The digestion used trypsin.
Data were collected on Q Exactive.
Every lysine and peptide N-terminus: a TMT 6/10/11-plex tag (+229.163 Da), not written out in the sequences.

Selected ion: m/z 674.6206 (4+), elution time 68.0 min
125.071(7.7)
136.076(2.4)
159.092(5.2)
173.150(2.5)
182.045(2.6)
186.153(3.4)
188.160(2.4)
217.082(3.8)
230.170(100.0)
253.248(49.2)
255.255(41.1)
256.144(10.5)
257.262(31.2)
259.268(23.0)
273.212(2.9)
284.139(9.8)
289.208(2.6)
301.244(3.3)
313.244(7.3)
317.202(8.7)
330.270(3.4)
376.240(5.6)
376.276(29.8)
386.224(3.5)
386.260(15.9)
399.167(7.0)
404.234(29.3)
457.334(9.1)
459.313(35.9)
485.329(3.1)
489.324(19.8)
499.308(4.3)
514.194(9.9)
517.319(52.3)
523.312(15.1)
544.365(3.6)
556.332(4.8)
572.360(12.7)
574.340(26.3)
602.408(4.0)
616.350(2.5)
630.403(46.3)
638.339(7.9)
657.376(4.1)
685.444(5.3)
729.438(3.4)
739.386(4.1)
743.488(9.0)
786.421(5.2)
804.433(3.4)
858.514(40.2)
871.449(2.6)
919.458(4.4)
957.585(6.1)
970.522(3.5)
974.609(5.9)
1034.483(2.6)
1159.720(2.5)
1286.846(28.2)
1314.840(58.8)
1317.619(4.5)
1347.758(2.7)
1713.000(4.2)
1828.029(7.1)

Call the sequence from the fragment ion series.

A neutral mass of 2694.453 Da follows from the precursor at m/z 674.6206 with charge 4+.

y ions read from the C-terminal end; the starting point is water plus a proton (19.018):
y1 376.276: +357.258 = K(+229.16)
y2 523.312: +147.036 = M(+15.99)
y3 638.339: +115.027 = D
y4 739.386: +101.047 = T
Going from the last y ion to the whole peptide (MH+): 1956.07 = a gap that this step does not resolve

b ions, from the N-terminus, starting at a proton (1.007):
b1 317.202: +316.195 = S with the terminal +229.16
b2 404.234: +87.032 = S
b3 517.319: +113.085 = L/I
b4 630.403: +113.084 = L/I
b5 743.488: +113.085 = L/I
b6 858.514: +115.026 = D
b7 957.585: +99.071 = V
b8 1314.840: +357.255 = K(+229.16)
b ion 1713.000: +398.160 = a gap that this step does not resolve
b ion 1828.029: +115.029 = D

b 1828.029 plus y 739.386 differs from the neutral mass plus two protons by 129.05 = E

These singly charged ions give only part of the sequence: SSLLLDVK(398.160 Da)DETDM[Oxidation]K. L = Leu or Ile.

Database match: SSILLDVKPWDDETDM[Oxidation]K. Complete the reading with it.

398.160 Da is PWD, whose residues add up to 398.159.
Whole peptide: calculated 2694.439 Da, measured 2694.453.

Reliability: 99%
Ions assigned: 230.170 -> cleaved tag, 1314.840 -> b8, 517.319 -> b3, 630.403 -> b4, 858.514 -> b6, 459.313 -> y2-64, 376.276 -> y1, 404.234 -> b2, 1286.846 -> a8, 574.340 -> y3-64, 489.324 -> a3, 523.312 -> y2, 572.360 -> internal-DVK, 256.144 -> internal-PW-28, 514.194 -> internal-PWDD, 284.139 -> internal-PW, 457.334 -> internal-VK, 743.488 -> b5, 317.202 -> b1, 638.339 -> y3, 1828.029 -> b12, 399.167 -> internal-PWD, 957.585 -> b7, 376.240 -> a2, 685.444 -> internal-LDVK, 159.092 -> imm. W, 1317.619 -> y9-64, 919.458 -> y6-64, 499.308 -> b3-18, 1713.000 -> b11, 739.386 -> y4, 602.408 -> a4, 217.082 -> internal-TD, 970.522 -> b13-17^2, 386.224 -> b2-18, 804.433 -> y5-64, 1034.483 -> y7-64, 289.208 -> a1